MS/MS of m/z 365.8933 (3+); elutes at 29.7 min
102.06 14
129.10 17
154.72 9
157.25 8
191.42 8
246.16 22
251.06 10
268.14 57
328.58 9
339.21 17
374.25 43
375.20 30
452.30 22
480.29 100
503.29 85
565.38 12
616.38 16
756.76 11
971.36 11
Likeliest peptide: [-17.0265]-QRVLLEARK, confident
Mods: cyclisation to pyroglutamate on the N-terminus
Elemental formula: C48H86N16O13
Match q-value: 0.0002
Precursor neutral mass: 1094.658 Da
Residues the ladder does not order: Q1-R2, V3-L4, A7-K9
Assigned peaks:
102.06 14 imm(E)
129.10 17 y1-H2O
154.72 9 ?
157.25 8 ?
191.42 8 ?
246.16 22 ?
251.06 10 ?
268.14 57 b2
328.58 9 ?
339.21 17 a3
374.25 43 y3
375.20 30 ?
452.30 22 a4
480.29 100 b4
503.29 85 y4
565.38 12 ?
616.38 16 y5
756.76 11 ?
971.36 11 ?

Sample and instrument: Organisms in this study: Homo sapiens and Mus musculus. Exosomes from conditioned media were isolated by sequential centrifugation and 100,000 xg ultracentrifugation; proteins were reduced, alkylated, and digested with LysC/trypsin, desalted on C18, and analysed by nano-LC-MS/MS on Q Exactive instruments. Recorded for this sample: strain: AsPC-1 (pancreatic cancer cell line); material: exosomes from cell culture supernatant; extract: sequential ultracentrifugation, tryptic digest. Protease used: trypsin. Fragment ions were generated by HCD.